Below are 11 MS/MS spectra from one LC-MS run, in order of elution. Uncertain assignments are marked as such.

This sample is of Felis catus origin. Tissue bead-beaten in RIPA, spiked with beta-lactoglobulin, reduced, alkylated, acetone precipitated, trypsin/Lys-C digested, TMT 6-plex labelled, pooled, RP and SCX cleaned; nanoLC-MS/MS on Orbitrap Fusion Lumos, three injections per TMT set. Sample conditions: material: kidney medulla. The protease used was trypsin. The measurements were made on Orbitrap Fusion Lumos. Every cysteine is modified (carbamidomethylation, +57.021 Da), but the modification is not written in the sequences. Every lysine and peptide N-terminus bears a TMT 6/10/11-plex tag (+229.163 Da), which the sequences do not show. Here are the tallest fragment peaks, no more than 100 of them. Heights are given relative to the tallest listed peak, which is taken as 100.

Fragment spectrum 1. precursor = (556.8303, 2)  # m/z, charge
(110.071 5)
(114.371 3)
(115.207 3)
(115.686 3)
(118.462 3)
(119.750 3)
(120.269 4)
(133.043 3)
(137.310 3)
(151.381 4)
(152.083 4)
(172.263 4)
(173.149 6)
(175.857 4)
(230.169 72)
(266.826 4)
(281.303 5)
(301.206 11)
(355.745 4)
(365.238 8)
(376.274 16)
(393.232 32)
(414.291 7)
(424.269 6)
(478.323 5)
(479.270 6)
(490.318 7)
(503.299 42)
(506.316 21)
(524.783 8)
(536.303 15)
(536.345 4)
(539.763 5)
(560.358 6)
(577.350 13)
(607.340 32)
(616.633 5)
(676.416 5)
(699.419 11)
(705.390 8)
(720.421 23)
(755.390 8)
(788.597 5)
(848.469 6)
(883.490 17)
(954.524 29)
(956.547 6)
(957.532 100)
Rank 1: YLQSLLF
How sure: 25%
Lower-ranked matches: YLQSIIF (prob. 25%); YIQSLLF (prob. 25%)
These differ only by I and L, which have the same mass.
Interpreted peaks (first sequence): 607.340 = y5 | 720.421 = y6 | 393.232 = b1 | 506.316 = b2 | 365.238 = a1 | 478.323 = a2 | 230.169 = tag ion

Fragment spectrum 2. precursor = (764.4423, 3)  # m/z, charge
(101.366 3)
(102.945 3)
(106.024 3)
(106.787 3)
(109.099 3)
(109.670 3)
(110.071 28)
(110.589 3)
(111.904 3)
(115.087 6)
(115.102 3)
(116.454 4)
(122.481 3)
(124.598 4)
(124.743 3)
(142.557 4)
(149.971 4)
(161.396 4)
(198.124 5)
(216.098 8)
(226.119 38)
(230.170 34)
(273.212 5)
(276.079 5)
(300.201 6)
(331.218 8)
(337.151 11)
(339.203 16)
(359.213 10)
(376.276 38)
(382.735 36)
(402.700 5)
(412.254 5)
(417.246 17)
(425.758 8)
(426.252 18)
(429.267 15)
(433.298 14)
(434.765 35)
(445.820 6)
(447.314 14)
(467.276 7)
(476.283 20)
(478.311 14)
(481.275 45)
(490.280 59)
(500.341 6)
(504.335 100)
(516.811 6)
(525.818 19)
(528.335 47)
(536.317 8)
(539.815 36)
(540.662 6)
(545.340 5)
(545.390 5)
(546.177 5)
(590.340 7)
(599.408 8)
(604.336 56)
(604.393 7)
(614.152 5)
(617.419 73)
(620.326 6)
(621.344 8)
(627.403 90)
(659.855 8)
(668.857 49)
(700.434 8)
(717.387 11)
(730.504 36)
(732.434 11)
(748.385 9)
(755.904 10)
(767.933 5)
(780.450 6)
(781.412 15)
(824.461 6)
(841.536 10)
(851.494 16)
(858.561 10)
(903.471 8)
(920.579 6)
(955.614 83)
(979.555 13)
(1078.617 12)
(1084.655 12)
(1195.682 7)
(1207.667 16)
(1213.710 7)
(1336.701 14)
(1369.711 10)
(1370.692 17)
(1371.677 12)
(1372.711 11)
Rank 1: AQVVHSQVEEPQLLGAK
How sure: 99%
Interpreted peaks: 376.276 = y1 | 447.314 = y2 | 504.335 = y3 | 617.419 = y4 | 730.504 = y5 | 858.561 = y6 | 955.614 = y7 | 478.311 = y7++ | 1084.655 = y8 | 1213.710 = y9 | 429.267 = b2 | 528.335 = b3 | 627.403 = b4 | 382.735 = b5++ | 851.494 = b6 | 426.252 = b6++ | 979.555 = b7 | 490.280 = b7++ | 1078.617 = b8 | 539.815 = b8++ | 1207.667 = b9 | 604.336 = b9++ | 1336.701 = b10 | 668.857 = b10++ | 717.387 = b11++ | 781.412 = b12++ | 599.408 = y4-H2O | 841.536 = y6-NH3 | 1195.682 = y9-H2O | 417.246 = b6-H2O++ | 481.275 = b7-H2O++ | 659.855 = b10-H2O++ | 273.212 = a1 | 500.341 = a3 | 198.124 = int PQ-CO | 216.098 = int SQ | 226.119 = int PQ | 339.203 = int PQL | 412.254 = int QLLG | 110.071 = imm H | 230.170 = tag ion

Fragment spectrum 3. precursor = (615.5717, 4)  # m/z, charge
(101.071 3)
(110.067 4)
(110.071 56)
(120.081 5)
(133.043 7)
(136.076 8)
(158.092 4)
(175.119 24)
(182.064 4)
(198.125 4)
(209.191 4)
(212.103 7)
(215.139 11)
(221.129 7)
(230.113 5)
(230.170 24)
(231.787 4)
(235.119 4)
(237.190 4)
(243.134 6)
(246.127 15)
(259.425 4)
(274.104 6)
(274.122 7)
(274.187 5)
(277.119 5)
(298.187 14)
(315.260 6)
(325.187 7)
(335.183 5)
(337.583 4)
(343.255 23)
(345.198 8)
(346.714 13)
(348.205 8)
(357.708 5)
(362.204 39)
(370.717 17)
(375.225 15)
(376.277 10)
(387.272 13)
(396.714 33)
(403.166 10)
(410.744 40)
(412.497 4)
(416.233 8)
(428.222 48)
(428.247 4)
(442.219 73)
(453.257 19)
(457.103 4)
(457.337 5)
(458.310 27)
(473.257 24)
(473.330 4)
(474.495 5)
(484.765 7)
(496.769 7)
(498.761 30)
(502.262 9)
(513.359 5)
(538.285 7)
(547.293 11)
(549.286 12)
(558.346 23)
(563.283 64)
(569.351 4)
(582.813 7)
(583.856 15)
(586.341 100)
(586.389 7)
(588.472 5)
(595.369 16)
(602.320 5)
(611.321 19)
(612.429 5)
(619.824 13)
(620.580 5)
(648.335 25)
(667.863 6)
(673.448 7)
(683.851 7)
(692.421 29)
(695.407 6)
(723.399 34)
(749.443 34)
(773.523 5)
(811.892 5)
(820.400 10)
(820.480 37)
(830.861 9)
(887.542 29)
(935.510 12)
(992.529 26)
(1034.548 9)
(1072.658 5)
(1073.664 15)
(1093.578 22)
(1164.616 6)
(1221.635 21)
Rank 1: DAGLHCLELGATGDAGPHALVR
How sure: 99%
Interpreted peaks: 175.119 = y1 | 274.187 = y2 | 387.272 = y3 | 458.310 = y4 | 595.369 = y5 | 298.187 = y5++ | 692.421 = y6 | 346.714 = y6++ | 749.443 = y7 | 375.225 = y7++ | 820.480 = y8 | 410.744 = y8++ | 935.510 = y9 | 992.529 = y10 | 496.769 = y10++ | 1093.578 = y11 | 547.293 = y11++ | 1164.616 = y12 | 582.813 = y12++ | 1221.635 = y13 | 611.321 = y13++ | 667.863 = y14++ | 345.198 = b1 | 416.233 = b2 | 473.257 = b3 | 586.341 = b4 | 723.399 = b5 | 362.204 = b5++ | 442.219 = b6++ | 498.761 = b7++ | 563.283 = b8++ | 619.824 = b9++ | 648.335 = b10++ | 683.851 = b11++ | 820.400 = b14++ | 158.092 = y1-NH3 | 538.285 = y11-H2O++ | 602.320 = y13-H2O++ | 558.346 = a4 | 695.407 = a5 | 212.103 = int GAT-H2O | 215.139 = int LE-CO | 230.113 = int GAT | 235.119 = int PH | 243.134 = int LE | 246.127 = int CL-CO | 274.104 = int TGD | 274.122 = int CL | 403.166 = int CLE | 110.071 = imm H | 133.043 = imm C(cam) | 230.170 = tag ion

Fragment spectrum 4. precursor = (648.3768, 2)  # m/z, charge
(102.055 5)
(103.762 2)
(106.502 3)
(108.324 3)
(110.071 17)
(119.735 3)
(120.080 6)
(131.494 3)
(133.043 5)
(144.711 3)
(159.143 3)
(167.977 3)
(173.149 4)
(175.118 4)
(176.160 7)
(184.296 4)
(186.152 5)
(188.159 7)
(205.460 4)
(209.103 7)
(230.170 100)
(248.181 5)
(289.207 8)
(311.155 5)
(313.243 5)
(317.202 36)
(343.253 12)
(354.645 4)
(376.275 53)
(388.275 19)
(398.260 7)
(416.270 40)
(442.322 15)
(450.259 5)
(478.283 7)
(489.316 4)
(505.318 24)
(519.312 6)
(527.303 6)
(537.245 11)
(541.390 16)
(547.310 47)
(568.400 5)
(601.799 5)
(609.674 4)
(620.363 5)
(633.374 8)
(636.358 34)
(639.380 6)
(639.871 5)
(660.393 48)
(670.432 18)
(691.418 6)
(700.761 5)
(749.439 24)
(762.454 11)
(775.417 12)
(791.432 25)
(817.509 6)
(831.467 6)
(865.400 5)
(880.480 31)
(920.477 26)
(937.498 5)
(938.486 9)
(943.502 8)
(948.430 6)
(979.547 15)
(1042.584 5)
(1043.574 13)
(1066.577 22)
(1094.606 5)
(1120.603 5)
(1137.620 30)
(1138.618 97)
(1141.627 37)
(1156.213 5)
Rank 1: SVMLMEK
How sure: 99%
Interpreted peaks: 376.275 = y1 | 505.318 = y2 | 636.358 = y3 | 749.439 = y4 | 880.480 = y5 | 979.547 = y6 | 317.202 = b1 | 416.270 = b2 | 547.310 = b3 | 660.393 = b4 | 791.432 = b5 | 920.477 = b6 | 398.260 = b2-H2O | 289.207 = a1 | 388.275 = a2 | 519.312 = a3 | 102.055 = imm E | 230.170 = tag ion

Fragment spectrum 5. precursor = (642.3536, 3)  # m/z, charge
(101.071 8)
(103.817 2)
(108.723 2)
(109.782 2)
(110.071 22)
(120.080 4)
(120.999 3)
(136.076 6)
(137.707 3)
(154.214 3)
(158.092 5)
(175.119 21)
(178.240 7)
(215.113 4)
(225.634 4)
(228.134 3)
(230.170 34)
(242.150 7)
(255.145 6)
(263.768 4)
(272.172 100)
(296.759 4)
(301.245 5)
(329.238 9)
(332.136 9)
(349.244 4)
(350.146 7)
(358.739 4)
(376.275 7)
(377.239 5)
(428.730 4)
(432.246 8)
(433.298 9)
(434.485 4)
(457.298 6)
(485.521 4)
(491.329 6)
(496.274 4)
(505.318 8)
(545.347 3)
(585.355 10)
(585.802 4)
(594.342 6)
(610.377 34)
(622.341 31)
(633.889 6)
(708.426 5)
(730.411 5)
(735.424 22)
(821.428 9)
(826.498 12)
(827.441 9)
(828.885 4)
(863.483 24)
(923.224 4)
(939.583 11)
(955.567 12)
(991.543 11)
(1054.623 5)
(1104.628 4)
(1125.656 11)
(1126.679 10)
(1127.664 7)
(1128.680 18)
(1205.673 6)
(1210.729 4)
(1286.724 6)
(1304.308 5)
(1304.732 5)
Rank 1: FTGSIQQLTVHPDPR
How sure: 99%
Interpreted peaks: 175.119 = y1 | 272.172 = y2 | 821.428 = y7 | 377.239 = b1 | 622.341 = b4 | 735.424 = b5 | 863.483 = b6 | 991.543 = b7 | 1104.628 = b8 | 1205.673 = b9 | 1304.732 = b10 | 827.441 = b13++ | 158.092 = y1-NH3 | 255.145 = y2-NH3 | 1286.724 = b10-H2O | 349.244 = a1 | 594.342 = a4 | 242.150 = int IQ | 350.146 = int HPD | 101.071 = imm Q | 110.071 = imm H | 120.080 = imm F | 230.170 = tag ion

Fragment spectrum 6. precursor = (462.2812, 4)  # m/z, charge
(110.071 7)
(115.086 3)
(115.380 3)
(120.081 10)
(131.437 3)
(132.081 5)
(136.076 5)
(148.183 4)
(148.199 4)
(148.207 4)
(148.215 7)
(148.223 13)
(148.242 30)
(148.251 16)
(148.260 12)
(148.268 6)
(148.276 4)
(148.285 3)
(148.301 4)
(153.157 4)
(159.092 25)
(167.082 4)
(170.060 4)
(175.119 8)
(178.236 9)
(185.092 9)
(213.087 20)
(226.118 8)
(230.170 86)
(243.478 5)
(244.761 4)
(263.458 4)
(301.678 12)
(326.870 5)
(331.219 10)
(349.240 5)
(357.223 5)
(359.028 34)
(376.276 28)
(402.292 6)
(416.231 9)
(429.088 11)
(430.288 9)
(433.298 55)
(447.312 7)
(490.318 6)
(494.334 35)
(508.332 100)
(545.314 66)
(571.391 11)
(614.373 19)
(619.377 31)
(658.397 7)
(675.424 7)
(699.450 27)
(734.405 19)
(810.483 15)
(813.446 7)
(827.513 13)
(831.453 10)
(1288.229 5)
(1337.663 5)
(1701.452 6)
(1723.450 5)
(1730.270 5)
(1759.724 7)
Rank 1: TVDLKPDWGK
How sure: 99%
Interpreted peaks: 376.276 = y1 | 433.298 = y2 | 619.377 = y3 | 734.405 = y4 | 831.453 = y5 | 416.231 = y5++ | 331.219 = b1 | 430.288 = b2 | 545.314 = b3 | 658.397 = b4 | 508.332 = b5++ | 614.373 = b7++ | 301.678 = y3-NH3++ | 813.446 = y5-H2O | 402.292 = a2 | 185.092 = int PD-CO | 213.087 = int PD | 159.092 = imm W | 230.170 = tag ion

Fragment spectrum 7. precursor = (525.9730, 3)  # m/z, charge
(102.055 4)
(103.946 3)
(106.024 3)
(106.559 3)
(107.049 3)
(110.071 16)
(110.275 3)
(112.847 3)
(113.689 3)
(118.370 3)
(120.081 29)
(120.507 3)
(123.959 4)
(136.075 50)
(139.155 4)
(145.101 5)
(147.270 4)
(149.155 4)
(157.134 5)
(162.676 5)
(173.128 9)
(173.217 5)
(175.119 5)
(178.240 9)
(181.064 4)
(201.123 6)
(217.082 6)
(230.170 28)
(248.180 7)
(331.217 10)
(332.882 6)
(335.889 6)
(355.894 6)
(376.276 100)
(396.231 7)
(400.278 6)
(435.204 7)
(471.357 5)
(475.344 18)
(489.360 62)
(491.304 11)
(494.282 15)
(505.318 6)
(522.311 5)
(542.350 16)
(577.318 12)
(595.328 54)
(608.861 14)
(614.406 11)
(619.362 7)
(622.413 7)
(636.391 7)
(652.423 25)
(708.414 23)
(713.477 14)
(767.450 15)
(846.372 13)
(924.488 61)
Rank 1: TYTLTDYLK
How sure: 99%
Interpreted peaks: 376.276 = y1 | 489.360 = y2 | 652.423 = y3 | 767.450 = y4 | 331.217 = b1 | 494.282 = b2 | 595.328 = b3 | 708.414 = b4 | 924.488 = b6 | 577.318 = b3-H2O | 217.082 = int TD | 136.075 = imm Y | 230.170 = tag ion

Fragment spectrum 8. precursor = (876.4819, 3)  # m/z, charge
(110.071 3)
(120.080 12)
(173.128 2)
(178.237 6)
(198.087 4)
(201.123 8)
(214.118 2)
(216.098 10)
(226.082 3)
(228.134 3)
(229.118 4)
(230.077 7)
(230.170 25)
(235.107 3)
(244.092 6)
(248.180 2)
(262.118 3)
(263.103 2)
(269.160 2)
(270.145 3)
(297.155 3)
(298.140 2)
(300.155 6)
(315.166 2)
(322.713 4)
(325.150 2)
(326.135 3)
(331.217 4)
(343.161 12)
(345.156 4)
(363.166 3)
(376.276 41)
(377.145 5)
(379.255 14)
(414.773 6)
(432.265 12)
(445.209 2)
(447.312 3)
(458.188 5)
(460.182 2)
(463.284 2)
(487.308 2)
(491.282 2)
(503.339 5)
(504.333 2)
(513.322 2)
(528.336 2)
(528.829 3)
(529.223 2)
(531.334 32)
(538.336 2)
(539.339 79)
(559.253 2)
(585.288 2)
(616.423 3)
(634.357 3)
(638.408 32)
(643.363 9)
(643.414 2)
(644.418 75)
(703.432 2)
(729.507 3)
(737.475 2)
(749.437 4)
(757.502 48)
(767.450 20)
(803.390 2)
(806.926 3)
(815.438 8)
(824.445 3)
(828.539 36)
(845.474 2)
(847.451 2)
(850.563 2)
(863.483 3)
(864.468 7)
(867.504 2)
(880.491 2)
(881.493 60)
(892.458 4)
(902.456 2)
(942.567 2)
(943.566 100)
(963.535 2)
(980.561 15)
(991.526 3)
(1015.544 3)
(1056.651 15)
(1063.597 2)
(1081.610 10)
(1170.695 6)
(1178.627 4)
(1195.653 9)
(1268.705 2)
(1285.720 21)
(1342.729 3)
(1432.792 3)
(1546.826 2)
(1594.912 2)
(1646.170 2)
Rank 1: TTVLLADINDFNTVNEVYK
How sure: 99%
Interpreted peaks: 376.276 = y1 | 539.339 = y2 | 638.408 = y3 | 767.450 = y4 | 881.493 = y5 | 980.561 = y6 | 1081.610 = y7 | 1195.653 = y8 | 1342.729 = y9 | 331.217 = b1 | 432.265 = b2 | 531.334 = b3 | 644.418 = b4 | 757.502 = b5 | 828.539 = b6 | 943.566 = b7 | 1056.651 = b8 | 1170.695 = b9 | 1285.720 = b10 | 1432.792 = b11 | 1546.826 = b12 | 749.437 = y4-H2O | 863.483 = y5-H2O | 864.468 = y5-NH3 | 963.535 = y6-NH3 | 1063.597 = y7-H2O | 1178.627 = y8-NH3 | 513.322 = b3-H2O | 1268.705 = b10-NH3 | 503.339 = a3 | 616.423 = a4 | 729.507 = a5 | 173.128 = int TV-CO | 198.087 = int NT-H2O | 201.123 = int TV | 214.118 = int VN | 216.098 = int NT | 226.082 = int NE-H2O | 228.134 = int IN | 229.118 = int DI | 230.077 = int ND | 235.107 = int DF-CO | 244.092 = int NE | 262.118 = int FN | 263.103 = int DF | 297.155 = int NTV-H2O | 300.155 = int LAD | 315.166 = int NTV | 343.161 = int DIN | 345.156 = int FNT-H2O | 363.166 = int FNT | 377.145 = int NDF | 458.188 = int DIND | 120.080 = imm F | 230.170 = tag ion

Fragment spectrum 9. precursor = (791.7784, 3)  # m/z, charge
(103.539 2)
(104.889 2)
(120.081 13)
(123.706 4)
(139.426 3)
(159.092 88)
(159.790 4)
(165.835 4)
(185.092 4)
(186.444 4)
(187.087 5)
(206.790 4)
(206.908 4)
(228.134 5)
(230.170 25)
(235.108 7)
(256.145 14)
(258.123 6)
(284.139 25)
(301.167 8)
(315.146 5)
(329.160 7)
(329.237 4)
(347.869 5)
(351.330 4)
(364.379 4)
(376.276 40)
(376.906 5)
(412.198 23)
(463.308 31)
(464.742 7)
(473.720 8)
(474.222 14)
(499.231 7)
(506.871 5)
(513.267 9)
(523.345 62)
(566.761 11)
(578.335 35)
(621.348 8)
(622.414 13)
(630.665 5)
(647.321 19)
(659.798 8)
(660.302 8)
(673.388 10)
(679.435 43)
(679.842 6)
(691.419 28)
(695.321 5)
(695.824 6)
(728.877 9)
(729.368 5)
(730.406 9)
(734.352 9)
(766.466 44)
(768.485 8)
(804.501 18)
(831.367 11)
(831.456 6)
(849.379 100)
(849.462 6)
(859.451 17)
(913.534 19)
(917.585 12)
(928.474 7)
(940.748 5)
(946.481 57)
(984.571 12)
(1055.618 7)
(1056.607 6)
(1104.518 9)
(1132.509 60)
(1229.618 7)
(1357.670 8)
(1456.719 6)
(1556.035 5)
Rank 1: LSGWGESPWQVILLDSK
How sure: 99%
Interpreted peaks: 376.276 = y1 | 463.308 = y2 | 578.335 = y3 | 691.419 = y4 | 804.501 = y5 | 917.585 = y6 | 673.388 = b4 | 730.406 = b5 | 859.451 = b6 | 946.481 = b7 | 1229.618 = b9 | 1357.670 = b10 | 928.474 = b7-H2O | 831.456 = a6 | 412.198 = int PWQ | 499.231 = int SPWQ | 159.092 = imm W | 230.170 = tag ion

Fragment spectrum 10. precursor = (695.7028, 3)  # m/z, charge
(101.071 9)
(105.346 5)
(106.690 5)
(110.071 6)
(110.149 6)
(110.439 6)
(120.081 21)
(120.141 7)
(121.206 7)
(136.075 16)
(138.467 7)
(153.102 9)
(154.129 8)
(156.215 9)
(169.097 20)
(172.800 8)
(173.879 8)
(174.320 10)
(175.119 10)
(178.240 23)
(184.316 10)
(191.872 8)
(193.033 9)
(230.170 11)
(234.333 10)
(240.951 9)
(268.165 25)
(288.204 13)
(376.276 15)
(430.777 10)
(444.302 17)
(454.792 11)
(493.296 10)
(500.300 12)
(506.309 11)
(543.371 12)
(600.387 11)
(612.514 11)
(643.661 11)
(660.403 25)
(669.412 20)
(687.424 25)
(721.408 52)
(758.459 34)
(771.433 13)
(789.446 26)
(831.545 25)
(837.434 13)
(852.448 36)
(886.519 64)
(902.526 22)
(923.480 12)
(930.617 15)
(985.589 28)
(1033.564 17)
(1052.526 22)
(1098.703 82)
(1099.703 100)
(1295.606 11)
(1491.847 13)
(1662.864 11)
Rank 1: GVSTFMAEMLETASILR
How sure: 99%
Interpreted peaks: 175.119 = y1 | 288.204 = y2 | 660.403 = y6 | 789.446 = y7 | 902.526 = y8 | 1033.564 = y9 | 721.408 = b5 | 852.448 = b6 | 923.480 = b7 | 1052.526 = b8 | 771.433 = y7-H2O | 120.081 = imm F | 230.170 = tag ion

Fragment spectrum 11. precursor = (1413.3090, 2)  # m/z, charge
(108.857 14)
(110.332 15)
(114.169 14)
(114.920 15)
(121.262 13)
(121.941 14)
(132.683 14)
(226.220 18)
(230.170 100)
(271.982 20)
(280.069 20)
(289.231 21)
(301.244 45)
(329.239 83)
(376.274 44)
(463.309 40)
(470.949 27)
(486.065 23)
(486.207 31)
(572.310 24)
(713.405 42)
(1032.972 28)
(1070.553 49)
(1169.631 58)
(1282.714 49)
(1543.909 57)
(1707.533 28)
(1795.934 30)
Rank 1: VPTADLEDVLPLAEEITTILSK
How sure: 90%
Interpreted peaks: 376.274 = y1 | 463.309 = y2 | 1543.909 = y12 | 329.239 = b1 | 713.405 = b5 | 1070.553 = b8 | 1169.631 = b9 | 1282.714 = b10 | 301.244 = a1 | 230.170 = tag ion